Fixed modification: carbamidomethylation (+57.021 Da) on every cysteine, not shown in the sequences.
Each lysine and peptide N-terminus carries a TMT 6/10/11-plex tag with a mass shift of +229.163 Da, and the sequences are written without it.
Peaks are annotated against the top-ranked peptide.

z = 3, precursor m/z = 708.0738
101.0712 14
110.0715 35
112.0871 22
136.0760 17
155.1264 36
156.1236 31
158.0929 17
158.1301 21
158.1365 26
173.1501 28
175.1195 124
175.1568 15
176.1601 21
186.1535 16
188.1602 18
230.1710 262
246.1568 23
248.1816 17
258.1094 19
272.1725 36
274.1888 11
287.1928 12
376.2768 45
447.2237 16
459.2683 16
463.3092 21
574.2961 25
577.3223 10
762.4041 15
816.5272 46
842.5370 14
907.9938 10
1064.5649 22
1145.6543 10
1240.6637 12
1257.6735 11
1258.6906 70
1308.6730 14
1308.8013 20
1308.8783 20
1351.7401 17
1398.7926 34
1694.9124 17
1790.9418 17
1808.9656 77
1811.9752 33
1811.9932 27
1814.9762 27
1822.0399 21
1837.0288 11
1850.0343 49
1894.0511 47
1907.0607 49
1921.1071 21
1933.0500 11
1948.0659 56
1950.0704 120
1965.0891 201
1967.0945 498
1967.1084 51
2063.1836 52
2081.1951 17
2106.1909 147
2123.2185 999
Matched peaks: 175.1195 is y1, 274.1888 is y2, 459.2683 is y4, 816.5272 is y5, 287.1928 is b1, 447.2237 is b2, 1064.5649 is b5, 158.0929 is y1-17, 101.0712 is immonium Q, 112.0871 is immonium R-17, 230.1710 is cleaved tag
Leading candidate: GCMEKIEKGQVR, 90%
Bond coverage: 7 of 11
Source protein: Poly [ADP-ribose] polymerase 1 (PARP1, P09874)
Location: 127-138

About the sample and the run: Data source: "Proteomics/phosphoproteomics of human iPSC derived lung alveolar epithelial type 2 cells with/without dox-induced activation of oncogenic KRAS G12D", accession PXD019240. Species of origin: Homo sapiens. Recorded for this sample: strain: iPSC line with NKX2-1 GFP and SFTPC tdTomato reporters; material: iPSC-derived alveolar epithelial type 2 cells; genotype: doxycycline-inducible KRAS G12D in AAVS1; extract: whole proteome; tmt mix: doxycycline vs vehicle. The digestion used trypsin. The experiment used Q Exactive HF-X as its mass spectrometer. Note that fragments of known charge are reported as if singly charged.